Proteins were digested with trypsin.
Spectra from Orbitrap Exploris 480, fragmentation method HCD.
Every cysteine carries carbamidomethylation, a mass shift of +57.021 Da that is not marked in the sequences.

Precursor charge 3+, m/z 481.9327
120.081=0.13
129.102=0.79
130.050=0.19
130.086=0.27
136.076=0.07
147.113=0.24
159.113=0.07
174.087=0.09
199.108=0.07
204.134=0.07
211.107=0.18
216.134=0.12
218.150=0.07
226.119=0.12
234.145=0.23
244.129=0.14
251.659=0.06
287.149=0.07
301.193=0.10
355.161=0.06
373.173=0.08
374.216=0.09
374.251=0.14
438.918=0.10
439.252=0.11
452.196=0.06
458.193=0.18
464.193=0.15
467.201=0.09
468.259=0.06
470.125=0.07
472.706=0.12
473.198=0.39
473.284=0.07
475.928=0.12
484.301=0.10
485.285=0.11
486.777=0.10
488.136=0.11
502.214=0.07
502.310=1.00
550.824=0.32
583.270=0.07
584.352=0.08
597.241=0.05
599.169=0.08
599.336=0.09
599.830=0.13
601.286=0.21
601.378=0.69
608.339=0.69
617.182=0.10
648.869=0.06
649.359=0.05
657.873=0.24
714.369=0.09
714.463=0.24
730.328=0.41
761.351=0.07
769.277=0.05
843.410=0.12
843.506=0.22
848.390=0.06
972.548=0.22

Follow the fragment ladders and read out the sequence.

Precursor m/z 481.9327 at 3+ works out to 1442.776 Da neutral mass.

y series | from C-terminus | start H2O + H+ (19.018):
y1 147.113: +128.095 = K
y2 218.150: +71.037 = A
y3 374.251: +156.101 = R
y4 502.310: +128.059 = Q
y5 601.378: +99.068 = V
y6 714.463: +113.085 = L/I
y7 843.506: +129.043 = E
y8 972.548: +129.042 = E
Gap from the last y ion to MH+: 471.24 = residues left unassigned

In the b series, reading runs from the N-terminus and begins at a proton (1.007):
b1 130.050: +129.043 = tentatively E
b? 601.286: +471.236 = residues left unassigned
b? 730.328: +129.042 = E
b? 843.410: +113.082 = L/I

The complement of y 972.548 lies 342.19 from b 130.050: a gap consistent with R + W

Partial sequence: <129.043><342.19>EELVQRAK. L = Leu or Ile.

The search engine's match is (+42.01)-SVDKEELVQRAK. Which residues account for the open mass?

(+42.01)-S accounts for the 129.043 gap (calc. 129.043).
VDK accounts for the 342.19 gap (calc. 342.190).
Whole peptide: calculated 1442.773 Da, measured 1442.776.

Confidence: 0.99
Ions assigned: y1 = 147.113, y2 = 218.150, y3 = 374.251, y4 = 502.310, y4(2+) = 251.659, y5 = 601.378, y5(2+) = 301.193, y6 = 714.463, y7 = 843.506, y8 = 972.548, y8(2+) = 486.777, y9(2+) = 550.824, y10(2+) = 608.339, y11(2+) = 657.873, y11(3+) = 438.918, b1 = 130.050, b5 = 601.286, b6 = 730.328, b7 = 843.410, y1-H2O = 129.102, y1-NH3 = 130.086, y4-H2O = 484.301, y4-NH3 = 485.285, y5-NH3 = 584.352, y10-H2O(2+) = 599.336, y10-NH3(2+) = 599.830, y11-H2O(2+) = 648.869, y11-NH3(2+) = 649.359, b2-H2O = 211.107, b5-H2O = 583.270, precursor-H2O(3+) = 475.928, internal DK-CO = 216.134, internal DK = 244.129, internal DKE-H2O = 355.161, internal DKE = 373.173, internal DKEE = 502.214, y11(3+) isotope = 439.252